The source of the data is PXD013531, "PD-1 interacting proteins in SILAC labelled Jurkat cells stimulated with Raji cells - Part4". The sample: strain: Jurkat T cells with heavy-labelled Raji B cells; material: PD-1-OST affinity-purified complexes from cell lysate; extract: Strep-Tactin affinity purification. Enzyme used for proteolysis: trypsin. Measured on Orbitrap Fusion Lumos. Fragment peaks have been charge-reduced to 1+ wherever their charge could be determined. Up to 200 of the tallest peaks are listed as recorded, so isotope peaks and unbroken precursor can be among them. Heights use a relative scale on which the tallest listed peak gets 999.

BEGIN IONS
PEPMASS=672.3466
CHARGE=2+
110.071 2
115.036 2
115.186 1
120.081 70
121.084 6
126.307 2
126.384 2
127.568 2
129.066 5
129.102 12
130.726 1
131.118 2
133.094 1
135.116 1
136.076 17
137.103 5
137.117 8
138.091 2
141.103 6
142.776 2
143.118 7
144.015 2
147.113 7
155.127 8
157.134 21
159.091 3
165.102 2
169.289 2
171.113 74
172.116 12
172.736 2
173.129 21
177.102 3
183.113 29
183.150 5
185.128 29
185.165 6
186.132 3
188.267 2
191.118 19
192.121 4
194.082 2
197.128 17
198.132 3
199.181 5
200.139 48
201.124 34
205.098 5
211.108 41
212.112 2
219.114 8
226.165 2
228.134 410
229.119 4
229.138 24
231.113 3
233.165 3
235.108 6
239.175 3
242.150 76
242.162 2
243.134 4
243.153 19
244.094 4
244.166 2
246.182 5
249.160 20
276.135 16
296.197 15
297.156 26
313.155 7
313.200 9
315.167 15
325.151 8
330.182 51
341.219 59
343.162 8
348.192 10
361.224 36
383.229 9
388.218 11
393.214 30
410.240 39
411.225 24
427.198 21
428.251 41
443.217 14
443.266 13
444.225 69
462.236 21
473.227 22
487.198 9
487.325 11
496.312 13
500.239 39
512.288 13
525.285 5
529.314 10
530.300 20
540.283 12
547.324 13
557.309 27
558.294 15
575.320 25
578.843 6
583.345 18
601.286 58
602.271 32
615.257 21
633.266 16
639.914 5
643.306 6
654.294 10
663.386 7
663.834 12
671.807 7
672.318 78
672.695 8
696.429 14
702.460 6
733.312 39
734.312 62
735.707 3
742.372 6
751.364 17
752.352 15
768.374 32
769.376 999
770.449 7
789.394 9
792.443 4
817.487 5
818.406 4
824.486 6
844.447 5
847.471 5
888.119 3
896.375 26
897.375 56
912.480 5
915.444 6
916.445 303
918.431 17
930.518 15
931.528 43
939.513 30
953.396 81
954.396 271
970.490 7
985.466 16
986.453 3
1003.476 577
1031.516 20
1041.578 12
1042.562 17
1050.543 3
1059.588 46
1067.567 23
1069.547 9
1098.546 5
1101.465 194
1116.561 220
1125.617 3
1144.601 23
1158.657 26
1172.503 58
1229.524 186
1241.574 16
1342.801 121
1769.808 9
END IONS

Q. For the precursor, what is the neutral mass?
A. 1342.679 Da. Working: subtract the proton mass 1.00728 from the m/z, then multiply by 2.

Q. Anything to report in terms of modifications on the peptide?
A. Yes, this peptide has carbamidomethylation on C10 and a heavy SILAC label on K12.

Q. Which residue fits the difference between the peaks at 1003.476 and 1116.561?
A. Taking the difference yields 113.085, in agreement with leucine or isoleucine (L/I), residue mass 113.084.

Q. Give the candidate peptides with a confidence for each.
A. LNISFPATGC(cam)QK(+8) (0.99)

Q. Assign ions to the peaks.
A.
120.081 imm(F)
121.084 imm(F) iso1
137.117 y(1)-H2O
155.127 y(1)
173.129 int IS-CO
183.113 int IS-H2O
200.139 a(2)
201.124 int IS
211.108 b(2)-NH3
212.112 b(2)-NH3 iso1
228.134 b(2)
229.138 b(2) iso1
235.108 int SF
297.156 int NIS-H2O
315.167 int NIS
330.182 int ISF-H2O
341.219 b(3)
348.192 int ISF
410.240 b(4)-H2O
411.225 b(4)-NH3
428.251 b(4)
443.217 y(3)
462.236 int NISF
487.198 int PATGC(cam)
500.239 y(4)
547.324 a(5)
557.309 b(5)-H2O
558.294 b(5)-NH3
575.320 b(5)
601.286 y(5)
615.257 int PATGC(cam)Q
663.834 prec-NH3²⁺
751.364 y(7)-H2O
752.352 y(7)-NH3
769.376 y(7)
916.445 y(8)
985.466 y(9)-H2O
986.453 y(9)-NH3
1003.476 y(9)
1098.546 y(10)-H2O
1116.561 y(10)

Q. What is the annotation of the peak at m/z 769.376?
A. What appears at m/z 769.376 is y(7), namely the last 7 residues (PATGCQK), charge 1+.

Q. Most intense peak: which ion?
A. For m/z 769.376, the assignment is y(7): the last 7 residues (PATGCQK), charge 1+.

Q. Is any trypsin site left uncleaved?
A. Count: 0.

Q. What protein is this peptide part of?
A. Small ribosomal subunit protein eS6 (RPS6, P62753), residues 3 to 14.